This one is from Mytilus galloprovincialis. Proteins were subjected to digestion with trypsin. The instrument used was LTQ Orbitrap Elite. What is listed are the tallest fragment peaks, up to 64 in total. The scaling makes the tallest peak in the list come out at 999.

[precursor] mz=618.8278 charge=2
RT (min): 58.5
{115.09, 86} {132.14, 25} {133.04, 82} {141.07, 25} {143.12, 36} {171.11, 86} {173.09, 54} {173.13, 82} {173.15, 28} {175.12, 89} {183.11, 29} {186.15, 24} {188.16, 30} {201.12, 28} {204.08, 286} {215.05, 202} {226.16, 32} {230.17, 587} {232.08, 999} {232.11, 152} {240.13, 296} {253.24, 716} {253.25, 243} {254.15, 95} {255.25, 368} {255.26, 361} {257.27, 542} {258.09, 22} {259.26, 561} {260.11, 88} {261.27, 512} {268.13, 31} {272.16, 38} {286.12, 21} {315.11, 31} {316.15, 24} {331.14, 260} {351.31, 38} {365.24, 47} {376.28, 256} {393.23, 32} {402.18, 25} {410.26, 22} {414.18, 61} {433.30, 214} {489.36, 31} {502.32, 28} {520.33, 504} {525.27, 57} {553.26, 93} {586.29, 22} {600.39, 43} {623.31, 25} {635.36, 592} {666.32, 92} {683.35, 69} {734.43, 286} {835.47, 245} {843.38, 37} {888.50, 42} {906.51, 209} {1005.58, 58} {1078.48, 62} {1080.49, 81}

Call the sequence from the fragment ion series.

Precursor m/z 618.8278 at 2+ works out to 1235.641 Da neutral mass.

In the y series, reading runs from the C-terminus and begins at water plus a proton (19.018):
y1 376.28: +357.26 = K(+229.16)
y2 433.30: +57.02 = G
y3 520.33: +87.03 = S
y4 635.36: +115.03 = D
y5 734.43: +99.07 = V
y6 835.47: +101.04 = T
y7 906.51: +71.04 = A
y8 1005.58: +99.07 = V
Subtracting the last y ion from MH+: 231.07 = a gap (could be A + C(+57.02), in either order)

In the b series, reading runs from the N-terminus and begins at a proton (1.007):
b2 232.08: +231.07 = a gap (could be A + C(+57.02), in either order)
b3 331.14: +99.06 = V
b4 402.18: +71.04 = A

What the steps support is [231.07 Da]VATVDSGK(tmt); they leave the rest open.

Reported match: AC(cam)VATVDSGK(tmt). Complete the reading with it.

231.07: AC(cam), 231.068 by calculation
Calculated mass 1235.638 Da; observed 1235.641 Da.

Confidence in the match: 0.99
Marked peaks:
| m/z | ion |
|---|---|
| 232.08 | b2 |
| 635.36 | y4 |
| 230.17 | cleaved tag |
| 520.33 | y3 |
| 734.43 | y5 |
| 204.08 | a2 |
| 331.14 | b3 |
| 376.28 | y1 |
| 835.47 | y6 |
| 433.30 | y2 |
| 906.51 | y7 |
| 254.15 | internal VAT-H2O |
| 133.04 | immonium C(cam) |
| 1005.58 | y8 |
| 888.50 | y7-H2O |
| 272.16 | internal VAT |
| 843.38 | b9-H2O |
| 502.32 | y3-H2O |
| 402.18 | b4 |
| 316.15 | internal TVD |